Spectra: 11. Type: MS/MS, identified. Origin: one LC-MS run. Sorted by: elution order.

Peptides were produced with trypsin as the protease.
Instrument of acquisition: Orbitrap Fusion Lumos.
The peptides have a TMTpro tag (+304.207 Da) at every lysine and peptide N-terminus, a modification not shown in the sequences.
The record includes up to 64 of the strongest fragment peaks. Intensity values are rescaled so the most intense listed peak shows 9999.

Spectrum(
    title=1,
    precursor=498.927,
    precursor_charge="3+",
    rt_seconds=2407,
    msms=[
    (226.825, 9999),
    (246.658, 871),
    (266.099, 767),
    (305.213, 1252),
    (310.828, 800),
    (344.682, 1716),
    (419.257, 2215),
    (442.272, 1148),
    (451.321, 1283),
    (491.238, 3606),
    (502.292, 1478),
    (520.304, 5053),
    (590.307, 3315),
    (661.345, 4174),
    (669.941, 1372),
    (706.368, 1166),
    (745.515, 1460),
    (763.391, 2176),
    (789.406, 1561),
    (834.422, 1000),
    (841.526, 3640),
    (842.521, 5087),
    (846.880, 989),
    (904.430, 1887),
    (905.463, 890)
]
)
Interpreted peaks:
m/z 491.24: y4
m/z 590.31: y5
m/z 661.35: y6
m/z 789.41: y8
m/z 904.43: y9
m/z 419.26: b1
m/z 520.30: b2
m/z 706.37: b4
m/z 763.39: b5
m/z 834.42: b6
m/z 905.46: b7
m/z 502.29: b2-H2O
m/z 305.21: whole tag
Shortlist:
  NTADGAAVNAMR, probability 0.99
Elemental formula: C54[13C]7H104N18[15N]2O21S; Monoisotopic mass: 1493.7581 Da; Explained intensity: 51%; Residues whose order the peaks leave open: N9-R12

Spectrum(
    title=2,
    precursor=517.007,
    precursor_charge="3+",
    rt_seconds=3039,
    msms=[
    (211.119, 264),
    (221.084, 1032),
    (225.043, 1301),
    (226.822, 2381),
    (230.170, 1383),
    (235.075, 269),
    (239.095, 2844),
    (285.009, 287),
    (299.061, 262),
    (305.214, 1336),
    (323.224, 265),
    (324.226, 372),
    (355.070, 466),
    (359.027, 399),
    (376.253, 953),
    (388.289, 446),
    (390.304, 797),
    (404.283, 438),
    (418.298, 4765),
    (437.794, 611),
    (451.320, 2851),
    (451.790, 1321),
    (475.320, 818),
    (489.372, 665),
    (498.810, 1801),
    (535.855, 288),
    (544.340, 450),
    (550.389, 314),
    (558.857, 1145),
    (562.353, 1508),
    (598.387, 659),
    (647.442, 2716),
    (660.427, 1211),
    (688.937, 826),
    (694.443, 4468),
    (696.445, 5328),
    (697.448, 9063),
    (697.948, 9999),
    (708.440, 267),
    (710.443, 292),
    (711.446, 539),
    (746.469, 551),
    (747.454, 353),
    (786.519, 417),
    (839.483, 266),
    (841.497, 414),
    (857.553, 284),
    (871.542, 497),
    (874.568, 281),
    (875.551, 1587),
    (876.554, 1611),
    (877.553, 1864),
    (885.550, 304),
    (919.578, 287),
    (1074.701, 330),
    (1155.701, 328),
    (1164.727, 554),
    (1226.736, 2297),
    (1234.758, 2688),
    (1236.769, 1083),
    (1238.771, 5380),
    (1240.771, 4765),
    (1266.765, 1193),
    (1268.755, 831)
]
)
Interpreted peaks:
m/z 451.32: y1
m/z 550.39: y2
m/z 647.44: y3
m/z 324.23: y3^2
m/z 437.79: y5^2
m/z 1074.70: y7
m/z 376.25: b1
m/z 475.32: b2
m/z 562.35: b3
m/z 746.47: b5
m/z 451.79: b6^2
m/z 786.52: y4-NH3
m/z 857.55: y5-NH3
m/z 544.34: b3-H2O
m/z 885.55: b6-NH3
m/z 305.21: whole tag
Shortlist:
  AVSIARPVK, probability 0.90
Elemental formula: C58[13C]14H127N15[15N]4O17; Monoisotopic mass: 1548.0008 Da; Explained intensity: 16%; Residues whose order the peaks leave open: none

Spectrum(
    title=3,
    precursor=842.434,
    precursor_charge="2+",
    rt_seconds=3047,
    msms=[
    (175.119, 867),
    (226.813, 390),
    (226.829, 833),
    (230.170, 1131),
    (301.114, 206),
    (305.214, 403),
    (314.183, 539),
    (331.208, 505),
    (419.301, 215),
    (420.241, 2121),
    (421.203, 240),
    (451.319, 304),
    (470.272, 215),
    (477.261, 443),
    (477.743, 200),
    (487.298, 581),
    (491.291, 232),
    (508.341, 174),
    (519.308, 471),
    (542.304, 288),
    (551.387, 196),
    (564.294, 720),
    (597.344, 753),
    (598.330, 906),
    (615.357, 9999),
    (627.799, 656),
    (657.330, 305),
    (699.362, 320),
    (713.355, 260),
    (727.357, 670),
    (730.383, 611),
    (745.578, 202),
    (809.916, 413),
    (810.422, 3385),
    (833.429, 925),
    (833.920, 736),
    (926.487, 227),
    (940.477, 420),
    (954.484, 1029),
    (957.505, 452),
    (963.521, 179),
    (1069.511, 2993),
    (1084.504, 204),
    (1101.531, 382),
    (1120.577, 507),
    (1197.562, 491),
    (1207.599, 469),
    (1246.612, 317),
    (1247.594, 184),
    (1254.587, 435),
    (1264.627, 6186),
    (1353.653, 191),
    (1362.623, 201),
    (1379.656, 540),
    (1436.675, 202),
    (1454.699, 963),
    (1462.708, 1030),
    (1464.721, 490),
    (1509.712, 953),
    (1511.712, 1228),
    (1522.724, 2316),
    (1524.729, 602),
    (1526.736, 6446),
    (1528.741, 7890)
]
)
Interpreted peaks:
m/z 175.12: y1
m/z 331.21: y3
m/z 487.30: y5
m/z 615.36: y6
m/z 730.38: y7
m/z 957.51: y9
m/z 1120.58: y10
m/z 1207.60: y11
m/z 1264.63: y12
m/z 420.24: b1
m/z 477.26: b2
m/z 564.29: b3
m/z 727.36: b4
m/z 954.48: b6
m/z 1069.51: b7
m/z 1197.56: b8
m/z 1254.59: b9
m/z 1353.65: b10
m/z 314.18: y3-NH3
m/z 470.27: y5-NH3
m/z 598.33: y6-NH3
m/z 713.36: y7-NH3
m/z 940.48: y9-NH3
m/z 1246.61: y12-H2O
m/z 1247.59: y12-NH3
m/z 699.36: a4
m/z 926.49: a6
m/z 833.43: parent-H2O^2
m/z 833.92: parent-NH3^2
m/z 301.11: DQG internal
m/z 305.21: whole tag
Shortlist:
  DGSYNIDQGVGVR, probability 0.99
Elemental formula: C65[13C]7H115N19[15N]2O25; Monoisotopic mass: 1682.8549 Da; Explained intensity: 51%; Residues whose order the peaks leave open: N5-I6, G11-V12

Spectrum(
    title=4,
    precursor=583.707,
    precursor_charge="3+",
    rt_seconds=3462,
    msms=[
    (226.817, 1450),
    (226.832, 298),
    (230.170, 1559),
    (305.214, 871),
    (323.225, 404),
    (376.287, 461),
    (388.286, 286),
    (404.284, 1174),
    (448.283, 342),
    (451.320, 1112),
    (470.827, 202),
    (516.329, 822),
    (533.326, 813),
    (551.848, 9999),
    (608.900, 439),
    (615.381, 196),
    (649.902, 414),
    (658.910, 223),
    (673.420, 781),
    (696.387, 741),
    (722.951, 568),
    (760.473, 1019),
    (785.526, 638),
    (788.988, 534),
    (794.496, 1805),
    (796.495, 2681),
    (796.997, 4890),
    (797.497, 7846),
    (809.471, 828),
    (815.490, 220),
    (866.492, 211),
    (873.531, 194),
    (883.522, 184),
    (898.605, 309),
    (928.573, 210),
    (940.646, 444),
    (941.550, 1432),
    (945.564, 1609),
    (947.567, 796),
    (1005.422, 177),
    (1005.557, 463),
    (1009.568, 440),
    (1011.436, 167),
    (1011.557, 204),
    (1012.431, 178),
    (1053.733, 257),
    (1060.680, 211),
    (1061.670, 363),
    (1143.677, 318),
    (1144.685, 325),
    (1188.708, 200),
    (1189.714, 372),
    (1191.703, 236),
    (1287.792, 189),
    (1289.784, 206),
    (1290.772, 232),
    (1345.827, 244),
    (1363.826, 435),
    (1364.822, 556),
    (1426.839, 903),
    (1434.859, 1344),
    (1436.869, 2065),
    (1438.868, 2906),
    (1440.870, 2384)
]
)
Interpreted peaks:
m/z 451.32: y1
m/z 940.65: y3
m/z 470.83: y3^2
m/z 1053.73: y4
m/z 608.90: y5^2
m/z 1345.83: y6
m/z 673.42: y6^2
m/z 404.28: b1
m/z 533.33: b2
m/z 696.39: b3
m/z 809.47: b4
m/z 866.49: b5
m/z 649.90: b6^2
m/z 376.29: a1
m/z 305.21: whole tag
Shortlist:
  VEYLGKK, probability 0.90
Elemental formula: C63[13C]21H140N12[15N]6O20; Monoisotopic mass: 1748.1018 Da; Explained intensity: 14%; Residues whose order the peaks leave open: none

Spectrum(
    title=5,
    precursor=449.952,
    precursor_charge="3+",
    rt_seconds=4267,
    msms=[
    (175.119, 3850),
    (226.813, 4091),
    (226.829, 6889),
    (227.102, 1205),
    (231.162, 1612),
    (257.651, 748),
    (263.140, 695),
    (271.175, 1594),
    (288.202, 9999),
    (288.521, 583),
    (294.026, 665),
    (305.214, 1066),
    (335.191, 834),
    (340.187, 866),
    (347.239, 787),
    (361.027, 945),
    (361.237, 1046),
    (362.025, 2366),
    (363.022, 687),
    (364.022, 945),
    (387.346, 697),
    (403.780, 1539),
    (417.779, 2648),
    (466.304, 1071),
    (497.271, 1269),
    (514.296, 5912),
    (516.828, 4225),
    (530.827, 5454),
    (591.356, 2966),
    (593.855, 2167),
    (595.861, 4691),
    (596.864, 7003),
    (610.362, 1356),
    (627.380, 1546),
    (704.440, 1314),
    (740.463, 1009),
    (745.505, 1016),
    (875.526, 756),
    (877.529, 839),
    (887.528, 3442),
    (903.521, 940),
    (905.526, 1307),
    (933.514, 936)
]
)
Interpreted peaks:
m/z 175.12: y1
m/z 288.20: y2
m/z 514.30: y4
m/z 257.65: y4^2
m/z 627.38: y5
m/z 740.46: y6
m/z 887.53: y7
m/z 231.16: b1^2
m/z 361.24: b3^2
m/z 417.78: b4^2
m/z 466.30: b5^2
m/z 530.83: b6^2
m/z 271.18: y2-NH3
m/z 497.27: y4-NH3
m/z 591.36: b2-NH3
m/z 704.44: b3-NH3
m/z 227.10: PE internal
m/z 340.19: LPE internal
m/z 305.21: whole tag
Shortlist:
  RFILPELR, probability 0.99
Elemental formula: C57[13C]7H107N15[15N]2O14; Monoisotopic mass: 1346.8359 Da; Explained intensity: 51%; Residues whose order the peaks leave open: none

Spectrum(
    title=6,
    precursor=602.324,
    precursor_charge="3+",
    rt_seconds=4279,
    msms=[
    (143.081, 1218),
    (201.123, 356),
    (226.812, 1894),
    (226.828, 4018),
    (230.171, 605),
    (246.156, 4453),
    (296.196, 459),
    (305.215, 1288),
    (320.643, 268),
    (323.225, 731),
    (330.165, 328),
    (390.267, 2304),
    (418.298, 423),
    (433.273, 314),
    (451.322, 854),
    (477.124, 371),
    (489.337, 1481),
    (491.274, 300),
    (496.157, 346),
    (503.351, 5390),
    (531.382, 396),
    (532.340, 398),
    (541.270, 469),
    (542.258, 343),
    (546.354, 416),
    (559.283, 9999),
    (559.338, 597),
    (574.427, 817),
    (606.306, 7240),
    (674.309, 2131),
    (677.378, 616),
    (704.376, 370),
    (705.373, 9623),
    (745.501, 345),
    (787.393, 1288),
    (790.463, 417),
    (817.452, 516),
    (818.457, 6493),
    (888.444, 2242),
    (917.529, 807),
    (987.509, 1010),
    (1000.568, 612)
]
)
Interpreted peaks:
m/z 246.16: y2
m/z 559.28: y5
m/z 674.31: y6
m/z 787.39: y7
m/z 888.44: y8
m/z 987.51: y9
m/z 491.27: b2
m/z 606.31: b3
m/z 705.37: b4
m/z 818.46: b5
m/z 917.53: b6
m/z 541.27: y5-H2O
m/z 542.26: y5-NH3
m/z 1000.57: b7-H2O
m/z 677.38: a4
m/z 790.46: a5
m/z 201.12: VT internal
m/z 330.17: TLD internal
m/z 305.22: whole tag
Shortlist:
  EGDVLVTLDPTDAR, probability 0.99
Elemental formula: C71[13C]7H130N18[15N]2O28; Monoisotopic mass: 1803.9539 Da; Explained intensity: 67%; Residues whose order the peaks leave open: E1-G2, P10-D12, A13-R14

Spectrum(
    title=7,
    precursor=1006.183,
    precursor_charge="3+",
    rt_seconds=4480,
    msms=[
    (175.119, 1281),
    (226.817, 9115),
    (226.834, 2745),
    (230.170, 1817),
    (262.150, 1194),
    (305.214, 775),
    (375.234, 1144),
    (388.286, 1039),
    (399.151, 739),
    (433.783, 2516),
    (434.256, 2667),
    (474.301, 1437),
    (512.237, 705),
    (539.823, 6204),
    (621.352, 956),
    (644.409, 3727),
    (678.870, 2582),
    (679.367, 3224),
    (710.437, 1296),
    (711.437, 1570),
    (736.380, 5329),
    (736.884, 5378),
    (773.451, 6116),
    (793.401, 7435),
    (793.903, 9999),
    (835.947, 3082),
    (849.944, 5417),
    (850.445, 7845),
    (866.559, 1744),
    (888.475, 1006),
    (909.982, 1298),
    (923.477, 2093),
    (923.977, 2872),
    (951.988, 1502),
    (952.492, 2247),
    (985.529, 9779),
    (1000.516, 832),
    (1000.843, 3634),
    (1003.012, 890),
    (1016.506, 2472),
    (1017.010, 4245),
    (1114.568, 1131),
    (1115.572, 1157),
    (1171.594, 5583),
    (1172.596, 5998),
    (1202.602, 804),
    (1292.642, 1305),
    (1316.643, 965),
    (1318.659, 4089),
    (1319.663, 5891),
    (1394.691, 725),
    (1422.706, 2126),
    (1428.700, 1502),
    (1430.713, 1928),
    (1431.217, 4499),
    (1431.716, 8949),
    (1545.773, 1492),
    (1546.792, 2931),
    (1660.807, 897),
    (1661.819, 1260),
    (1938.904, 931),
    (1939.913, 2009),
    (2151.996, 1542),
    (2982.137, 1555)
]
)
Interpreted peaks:
m/z 175.12: y1
m/z 262.15: y2
m/z 375.23: y3
m/z 474.30: y4
m/z 644.41: y6
m/z 773.45: y7
m/z 888.48: y8
m/z 985.53: y9
m/z 1114.57: y10
m/z 1171.59: y11
m/z 1318.66: y12
m/z 1545.77: y14
m/z 1660.81: y15
m/z 1938.90: y17
m/z 434.26: b1
m/z 866.56: b2
m/z 433.78: b2^2
m/z 539.82: b4^2
m/z 621.35: b5^2
m/z 678.87: b6^2
m/z 736.38: b7^2
m/z 793.40: b8^2
m/z 849.94: b9^2
m/z 923.48: b10^2
m/z 951.99: b11^2
m/z 1016.51: b12^2
m/z 1000.52: parent-NH3^3
m/z 399.15: GEPD internal
m/z 512.24: PDEGI internal
m/z 305.21: whole tag
m/z 679.37: b6^2 iso1
m/z 736.88: b7^2 iso1
m/z 793.90: b8^2 iso1
m/z 850.45: b9^2 iso1
m/z 923.98: b10^2 iso1
m/z 952.49: b11^2 iso1
m/z 1017.01: b12^2 iso1
m/z 1115.57: y10 iso1
m/z 1172.60: y11 iso1
m/z 1319.66: y12 iso1
m/z 1661.82: y15 iso1
m/z 1939.91: y17 iso1
Shortlist:
  EKPDYDDNLFGEPDEGIVISR, probability 0.99
Elemental formula: C121[13C]14H208N28[15N]4O45; Monoisotopic mass: 3015.5322 Da; Explained intensity: 71%; Residues whose order the peaks leave open: P3-D4, G16-I17

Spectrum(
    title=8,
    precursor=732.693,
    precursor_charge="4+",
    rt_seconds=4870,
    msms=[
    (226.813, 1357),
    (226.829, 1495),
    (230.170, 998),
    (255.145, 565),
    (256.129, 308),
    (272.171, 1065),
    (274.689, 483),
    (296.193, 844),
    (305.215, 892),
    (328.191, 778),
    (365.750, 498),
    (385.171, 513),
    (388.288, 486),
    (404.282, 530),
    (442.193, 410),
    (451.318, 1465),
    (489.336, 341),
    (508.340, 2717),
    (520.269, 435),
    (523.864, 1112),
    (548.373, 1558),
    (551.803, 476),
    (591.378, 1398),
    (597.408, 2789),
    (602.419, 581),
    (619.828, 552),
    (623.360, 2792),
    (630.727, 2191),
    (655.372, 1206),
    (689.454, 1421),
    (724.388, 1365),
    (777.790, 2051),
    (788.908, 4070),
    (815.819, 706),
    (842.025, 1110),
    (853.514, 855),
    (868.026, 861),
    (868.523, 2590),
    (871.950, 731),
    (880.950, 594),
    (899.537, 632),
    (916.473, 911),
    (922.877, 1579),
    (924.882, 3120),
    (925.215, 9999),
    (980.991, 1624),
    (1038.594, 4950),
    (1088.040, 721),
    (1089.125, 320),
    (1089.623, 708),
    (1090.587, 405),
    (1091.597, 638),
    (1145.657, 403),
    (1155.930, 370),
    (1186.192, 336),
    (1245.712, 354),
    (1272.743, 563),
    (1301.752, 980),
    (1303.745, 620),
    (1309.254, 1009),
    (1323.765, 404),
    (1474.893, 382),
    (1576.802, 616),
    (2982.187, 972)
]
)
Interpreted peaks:
m/z 272.17: y2
m/z 597.41: y5
m/z 1038.59: y10
m/z 842.03: y13^2
m/z 899.54: y14^2
m/z 404.28: b1
m/z 365.75: b4^2
m/z 1245.71: b9
m/z 623.36: b9^2
m/z 630.73: b12^3
m/z 777.79: b17^3
m/z 255.15: y2-NH3
m/z 256.13: PGT internal
m/z 442.19: PGTAD internal
m/z 305.22: whole tag
Shortlist:
  VLGRVTAEDVLKPGTADILVPR, probability 0.90
Elemental formula: C119[13C]14H229N31[15N]4O37; Monoisotopic mass: 2926.7465 Da; Explained intensity: 26%; Residues whose order the peaks leave open: L2-R4, V5-E8, V10-K12, P13-D17, I18-V20, P21-R22

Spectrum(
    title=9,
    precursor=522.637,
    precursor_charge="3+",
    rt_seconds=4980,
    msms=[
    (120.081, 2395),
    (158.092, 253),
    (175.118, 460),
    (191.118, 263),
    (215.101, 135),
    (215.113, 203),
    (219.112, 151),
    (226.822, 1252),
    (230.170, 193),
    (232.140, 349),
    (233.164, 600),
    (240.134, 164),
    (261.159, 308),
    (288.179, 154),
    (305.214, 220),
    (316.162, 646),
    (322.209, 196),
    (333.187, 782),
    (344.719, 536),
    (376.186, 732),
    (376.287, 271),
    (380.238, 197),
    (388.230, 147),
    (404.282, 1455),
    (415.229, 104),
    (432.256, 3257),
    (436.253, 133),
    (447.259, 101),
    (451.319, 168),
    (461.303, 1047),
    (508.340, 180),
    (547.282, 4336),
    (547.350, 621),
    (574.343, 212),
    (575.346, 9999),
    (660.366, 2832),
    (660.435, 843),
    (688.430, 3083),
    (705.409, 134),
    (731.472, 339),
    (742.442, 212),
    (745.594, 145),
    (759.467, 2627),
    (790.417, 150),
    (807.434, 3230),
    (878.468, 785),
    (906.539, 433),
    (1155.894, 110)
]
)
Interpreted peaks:
m/z 175.12: y1
m/z 232.14: y2
m/z 333.19: y3
m/z 432.26: y4
m/z 547.28: y5
m/z 660.37: y6
m/z 807.43: y7
m/z 878.47: y8
m/z 404.28: b1
m/z 461.30: b2
m/z 575.35: b3
m/z 688.43: b4
m/z 759.47: b5
m/z 906.54: b6
m/z 158.09: y1-NH3
m/z 215.11: y2-NH3
m/z 316.16: y3-NH3
m/z 415.23: y4-NH3
m/z 742.44: b5-NH3
m/z 376.29: a1
m/z 547.35: a3
m/z 660.44: a4
m/z 731.47: a5
m/z 191.12: AF-CO internal
m/z 215.10: DV internal
m/z 219.11: AF internal
m/z 233.16: FL-CO internal
m/z 261.16: FL internal
m/z 376.19: FLD internal
m/z 120.08: imm. F
m/z 305.21: whole tag
Shortlist:
  VGNLAFLDVTGR, probability 0.99
Elemental formula: C64[13C]7H117N17[15N]2O20; Monoisotopic mass: 1564.8898 Da; Explained intensity: 91%; Residues whose order the peaks leave open: none

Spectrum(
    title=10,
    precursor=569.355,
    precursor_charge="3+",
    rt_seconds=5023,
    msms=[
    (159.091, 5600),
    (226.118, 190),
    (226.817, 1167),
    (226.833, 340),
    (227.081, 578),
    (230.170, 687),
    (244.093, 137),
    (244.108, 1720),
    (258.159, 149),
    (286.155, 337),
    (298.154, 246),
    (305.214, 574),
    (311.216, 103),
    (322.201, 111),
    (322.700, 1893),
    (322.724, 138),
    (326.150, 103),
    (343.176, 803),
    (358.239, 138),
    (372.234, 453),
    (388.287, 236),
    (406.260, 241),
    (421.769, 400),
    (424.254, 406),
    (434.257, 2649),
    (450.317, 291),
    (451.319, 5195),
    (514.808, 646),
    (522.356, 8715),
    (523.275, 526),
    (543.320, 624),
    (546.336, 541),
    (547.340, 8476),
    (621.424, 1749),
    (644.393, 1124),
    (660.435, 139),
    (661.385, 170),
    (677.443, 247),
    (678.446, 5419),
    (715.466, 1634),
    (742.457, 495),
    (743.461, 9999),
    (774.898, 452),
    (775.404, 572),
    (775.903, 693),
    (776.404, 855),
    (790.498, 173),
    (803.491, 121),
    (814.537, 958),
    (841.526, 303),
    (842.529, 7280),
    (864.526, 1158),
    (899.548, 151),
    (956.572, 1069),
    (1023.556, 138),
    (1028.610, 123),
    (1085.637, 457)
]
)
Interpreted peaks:
m/z 451.32: y1
m/z 522.36: y2
m/z 621.42: y3
m/z 311.22: y3^2
m/z 678.45: y4
m/z 864.53: y5
m/z 434.26: b1
m/z 547.34: b2
m/z 644.39: b3
m/z 743.46: b4
m/z 842.53: b5
m/z 1028.61: b6
m/z 1085.64: b7
m/z 660.44: y4-H2O
m/z 424.25: y5-NH3^2
m/z 406.26: a1
m/z 715.47: a4
m/z 814.54: a5
m/z 244.11: WG internal
m/z 258.16: VW-CO internal
m/z 286.16: VW internal
m/z 343.18: VWG internal
m/z 159.09: imm. W
m/z 305.21: whole tag
Shortlist:
  ELPVVWGVAK, probability 0.99
Elemental formula: C69[13C]14H134N14[15N]4O19; Monoisotopic mass: 1705.0424 Da; Explained intensity: 81%; Residues whose order the peaks leave open: none

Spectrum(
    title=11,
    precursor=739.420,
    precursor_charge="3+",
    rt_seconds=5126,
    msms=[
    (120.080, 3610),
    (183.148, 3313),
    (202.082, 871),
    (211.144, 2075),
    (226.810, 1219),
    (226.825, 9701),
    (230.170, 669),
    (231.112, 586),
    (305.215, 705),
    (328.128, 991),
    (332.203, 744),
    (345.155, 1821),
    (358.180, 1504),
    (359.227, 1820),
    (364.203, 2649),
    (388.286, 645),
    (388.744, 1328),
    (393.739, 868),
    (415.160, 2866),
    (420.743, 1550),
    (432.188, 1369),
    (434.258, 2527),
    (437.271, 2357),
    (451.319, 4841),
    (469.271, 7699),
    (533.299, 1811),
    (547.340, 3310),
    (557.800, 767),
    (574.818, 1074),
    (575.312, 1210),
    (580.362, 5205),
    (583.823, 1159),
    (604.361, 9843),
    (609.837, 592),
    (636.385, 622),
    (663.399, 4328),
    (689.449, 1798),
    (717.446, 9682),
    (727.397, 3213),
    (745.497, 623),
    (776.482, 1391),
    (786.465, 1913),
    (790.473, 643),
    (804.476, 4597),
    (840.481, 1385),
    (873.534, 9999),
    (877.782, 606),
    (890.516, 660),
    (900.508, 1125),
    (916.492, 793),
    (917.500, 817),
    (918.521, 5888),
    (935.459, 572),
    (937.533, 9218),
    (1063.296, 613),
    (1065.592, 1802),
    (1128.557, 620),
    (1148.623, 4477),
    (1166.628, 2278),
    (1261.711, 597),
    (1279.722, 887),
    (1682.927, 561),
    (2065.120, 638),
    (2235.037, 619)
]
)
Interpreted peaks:
m/z 451.32: y1
m/z 580.36: y2
m/z 727.40: y3
m/z 364.20: y3^2
m/z 840.48: y4
m/z 420.74: y4^2
m/z 937.53: y5
m/z 469.27: y5^2
m/z 434.26: b1
m/z 547.34: b2
m/z 604.36: b3
m/z 717.45: b4
m/z 804.48: b5
m/z 918.52: b6
m/z 1065.59: b7
m/z 1166.63: b8
m/z 1279.72: b9
m/z 663.40: y3-CH4SO
m/z 332.20: y3-CH4SO^2
m/z 388.74: y4-CH4SO^2
m/z 873.53: y5-CH4SO
m/z 437.27: y5-CH4SO^2
m/z 786.47: b5-H2O
m/z 900.51: b6-H2O
m/z 1148.62: b8-H2O
m/z 1261.71: b9-H2O
m/z 689.45: a4
m/z 776.48: a5
m/z 183.15: IP-CO internal
m/z 202.08: SN internal
m/z 211.14: IP internal
m/z 358.18: PLM(ox) internal
m/z 120.08: imm. F
m/z 305.22: whole tag
Shortlist:
  EIGISNFTIPLM(ox)EK, probability 0.99
Elemental formula: C88[13C]14H168N18[15N]4O29S; Monoisotopic mass: 2215.2419 Da; Explained intensity: 76%; Residues whose order the peaks leave open: none